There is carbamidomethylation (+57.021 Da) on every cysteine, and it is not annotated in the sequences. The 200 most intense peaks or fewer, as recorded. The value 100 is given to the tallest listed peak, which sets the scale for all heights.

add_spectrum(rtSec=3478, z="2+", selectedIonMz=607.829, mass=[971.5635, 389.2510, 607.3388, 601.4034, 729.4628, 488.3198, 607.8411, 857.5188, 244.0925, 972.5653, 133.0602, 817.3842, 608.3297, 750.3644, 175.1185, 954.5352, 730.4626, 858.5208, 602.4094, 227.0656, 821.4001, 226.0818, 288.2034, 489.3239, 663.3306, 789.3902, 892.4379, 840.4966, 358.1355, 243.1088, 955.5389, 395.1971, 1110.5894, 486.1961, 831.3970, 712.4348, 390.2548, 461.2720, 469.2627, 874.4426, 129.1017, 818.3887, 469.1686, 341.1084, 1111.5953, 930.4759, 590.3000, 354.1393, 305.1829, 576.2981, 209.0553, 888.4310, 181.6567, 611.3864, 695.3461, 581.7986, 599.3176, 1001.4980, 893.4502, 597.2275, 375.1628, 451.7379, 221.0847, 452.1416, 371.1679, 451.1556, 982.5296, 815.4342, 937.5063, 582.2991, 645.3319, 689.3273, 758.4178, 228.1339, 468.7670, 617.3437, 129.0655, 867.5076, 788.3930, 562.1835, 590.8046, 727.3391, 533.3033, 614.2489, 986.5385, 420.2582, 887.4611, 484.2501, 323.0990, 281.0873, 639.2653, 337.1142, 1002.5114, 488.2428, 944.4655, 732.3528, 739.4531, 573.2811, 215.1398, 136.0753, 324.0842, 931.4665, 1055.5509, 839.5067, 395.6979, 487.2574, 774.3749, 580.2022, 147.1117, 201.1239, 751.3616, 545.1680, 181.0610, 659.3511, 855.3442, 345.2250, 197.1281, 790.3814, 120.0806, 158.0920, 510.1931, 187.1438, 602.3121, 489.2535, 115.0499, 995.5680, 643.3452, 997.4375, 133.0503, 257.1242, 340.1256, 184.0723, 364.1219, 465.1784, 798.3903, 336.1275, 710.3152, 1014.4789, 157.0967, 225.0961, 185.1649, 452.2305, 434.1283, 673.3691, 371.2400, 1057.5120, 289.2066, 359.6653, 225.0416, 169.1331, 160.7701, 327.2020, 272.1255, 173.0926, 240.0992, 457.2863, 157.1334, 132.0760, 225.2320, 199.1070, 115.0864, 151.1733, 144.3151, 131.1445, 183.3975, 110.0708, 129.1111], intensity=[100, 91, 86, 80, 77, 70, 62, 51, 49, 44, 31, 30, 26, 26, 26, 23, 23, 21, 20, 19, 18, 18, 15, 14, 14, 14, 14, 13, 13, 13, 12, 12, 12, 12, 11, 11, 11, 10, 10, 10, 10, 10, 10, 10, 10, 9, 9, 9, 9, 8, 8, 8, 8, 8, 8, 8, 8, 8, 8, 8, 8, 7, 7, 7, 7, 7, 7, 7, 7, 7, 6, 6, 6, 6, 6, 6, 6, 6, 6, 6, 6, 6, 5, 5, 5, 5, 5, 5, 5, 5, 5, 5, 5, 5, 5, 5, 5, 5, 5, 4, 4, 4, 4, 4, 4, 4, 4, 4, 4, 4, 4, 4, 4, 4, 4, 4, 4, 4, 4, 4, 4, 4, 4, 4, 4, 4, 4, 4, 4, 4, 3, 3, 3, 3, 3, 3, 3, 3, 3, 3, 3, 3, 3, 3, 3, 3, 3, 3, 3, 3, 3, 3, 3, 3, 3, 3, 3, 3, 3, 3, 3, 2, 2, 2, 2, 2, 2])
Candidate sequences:
1. DQNQQLVTLR | 99%
PTMs: none
Calculated monoisotopic mass: 1213.6415 Da
Matched intensity: 51%
Backbone bonds with an ion: 8 of 9
Protein: Alkyl hydroperoxide reductase E (ahpE, P9WIE3)
Species: Mycobacterium tuberculosis
Order not shown by the fragments: D1-Q2
What each peak is: {"175.12": "y1+", "288.20": "y2+", "389.25": "y3+", "488.32": "y4+", "601.40": "y5+", "729.46": "y6+", "857.52": "y7+", "971.56": "y8+", "244.09": "b2+", "358.14": "b3+", "486.20": "b4+", "614.25": "b5+", "727.34": "b6+", "158.09": "y1-NH3+", "371.24": "y3-H2O+", "712.43": "y6-NH3+", "839.51": "y7-H2O+", "840.50": "y7-NH3+", "420.26": "y7-H2O++", "954.54": "y8-NH3+", "226.08": "b2-H2O+", "227.07": "b2-NH3+", "340.13": "b3-H2O+", "341.11": "b3-NH3+", "469.17": "b4-NH3+", "597.23": "b5-NH3+", "710.32": "b6-NH3+", "599.32": "parent-NH3++", "187.14": "internal-TL-CO", "197.13": "internal-TL-H2O", "201.12": "internal-VT", "215.14": "internal-TL", "243.11": "internal-QN", "257.12": "internal-QQ", "371.17": "internal-QNQ", "484.25": "internal-NQQL", "289.21": "y2+ M+1", "390.25": "y3+ M+1", "489.32": "y4+ M+1", "602.41": "y5+ M+1", "730.46": "y6+ M+1", "858.52": "y7+ M+1", "955.54": "y8-NH3+ M+1", "972.57": "y8+ M+1"}
Likely also present: GDYREPVLAASSDGVGTK, charge 3, m/z 607.97; its peaks: y1+ 147.11, y3+ 305.18, y5+ 461.27, y6+ 576.30, y7+ 663.33, y8+ 750.36, b7+ 817.38, y9+ 821.40, y10+ 892.44

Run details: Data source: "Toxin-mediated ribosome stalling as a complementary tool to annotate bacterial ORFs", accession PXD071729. This one is from Mycobacterium tuberculosis H37Rv. The proteins underwent trypsin digestion. Instrument used: Orbitrap Eclipse.